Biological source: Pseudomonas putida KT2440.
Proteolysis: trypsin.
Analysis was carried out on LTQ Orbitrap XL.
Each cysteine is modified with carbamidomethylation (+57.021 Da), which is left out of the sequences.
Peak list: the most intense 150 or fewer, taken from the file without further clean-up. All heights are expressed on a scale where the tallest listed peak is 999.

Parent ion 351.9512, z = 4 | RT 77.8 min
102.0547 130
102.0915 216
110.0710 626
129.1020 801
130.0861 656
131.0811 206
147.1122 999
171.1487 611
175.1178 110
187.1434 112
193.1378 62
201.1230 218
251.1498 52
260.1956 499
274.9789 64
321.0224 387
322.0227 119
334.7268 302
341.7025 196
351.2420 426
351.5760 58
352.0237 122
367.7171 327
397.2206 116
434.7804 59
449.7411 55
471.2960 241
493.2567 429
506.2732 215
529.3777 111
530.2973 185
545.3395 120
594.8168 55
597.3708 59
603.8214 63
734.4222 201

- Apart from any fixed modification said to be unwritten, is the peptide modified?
  None to report.

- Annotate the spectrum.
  [(147.1122, "y1 +K"), (260.1956, "y2 +L"), (187.1434, "y3^2 +L"), (597.3708, "y5 +SH"), (734.4222, "y6 +H"), (367.7171, "y6^2"), (603.8214, "y10^2"), (129.1020, "y1-H2O"), (130.0861, "y1-NH3"), (530.2973, "y9-H2O^2"), (594.8168, "y10-H2O^2"), (171.1487, "a2"), (251.1498, "internal-LH"), (102.0547, "imm. E"), (110.0710, "imm. H")]

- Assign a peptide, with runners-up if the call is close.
  * VVEETLHSHLLK - high

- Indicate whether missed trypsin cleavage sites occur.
  No site was missed.

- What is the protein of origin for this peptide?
  NADPH-dependent 7-cyano-7-deazaguanine reductase (queF, Q88KX9), residues 170 to 181.

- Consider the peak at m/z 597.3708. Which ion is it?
  m/z 597.3708 = y5; the last 5 residues (SHLLK), charge 1+.